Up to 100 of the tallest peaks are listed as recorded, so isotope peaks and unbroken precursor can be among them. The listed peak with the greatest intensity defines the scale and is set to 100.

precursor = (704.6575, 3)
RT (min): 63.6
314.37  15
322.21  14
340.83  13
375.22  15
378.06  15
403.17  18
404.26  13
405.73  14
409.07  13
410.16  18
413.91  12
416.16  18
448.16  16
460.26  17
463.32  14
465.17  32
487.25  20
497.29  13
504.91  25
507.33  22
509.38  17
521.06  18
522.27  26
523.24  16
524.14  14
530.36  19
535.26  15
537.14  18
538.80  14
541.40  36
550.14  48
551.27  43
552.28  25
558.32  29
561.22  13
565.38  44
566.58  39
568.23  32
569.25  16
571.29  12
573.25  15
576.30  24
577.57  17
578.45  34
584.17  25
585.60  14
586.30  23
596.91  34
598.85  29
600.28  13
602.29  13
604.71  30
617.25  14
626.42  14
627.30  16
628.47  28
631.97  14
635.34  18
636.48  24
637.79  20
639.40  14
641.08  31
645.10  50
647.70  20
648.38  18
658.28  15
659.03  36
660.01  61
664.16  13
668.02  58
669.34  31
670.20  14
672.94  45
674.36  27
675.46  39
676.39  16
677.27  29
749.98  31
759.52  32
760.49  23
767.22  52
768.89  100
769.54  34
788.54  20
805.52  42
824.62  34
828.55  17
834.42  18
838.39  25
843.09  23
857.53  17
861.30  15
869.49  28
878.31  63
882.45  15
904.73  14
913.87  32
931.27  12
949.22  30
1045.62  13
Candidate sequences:
1) SGAAASMPGMMDTVLNLGM[Oxidation]NK [99%]
Modified residues: oxidation on M19 | Precursor error: -0.6 ppm | Share of listed intensity explained: 19% | Bonds covered: 10 of 20 | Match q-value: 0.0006 | Observed mass: 2110.951 Da | Order taken from the database: S1-A3, P8-M10, M11-T13, L15-N16, G18-K21
Explained peaks: 465.17 = y4 | 576.30 = b7 | 578.45 = y5 | 604.71 = b13²⁺ | 626.42 = y11²⁺ | 768.89 = y14²⁺ | 805.52 = y7 | 824.62 = b17²⁺ | 834.42 = y15²⁺ | 861.30 = b10 | 878.31 = y16²⁺ | 913.87 = y17²⁺ | 949.22 = y18²⁺

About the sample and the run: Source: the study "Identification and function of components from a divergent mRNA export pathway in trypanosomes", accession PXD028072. Sample organism: Trypanosoma cruzi Dm28c. Conditions of this sample: strain: Dm28c; genotype: wild type. Protein cleavage by trypsin. Acquisition instrument: LTQ Orbitrap XL ETD. Expect fragment mass errors of up to 0.5 m/z.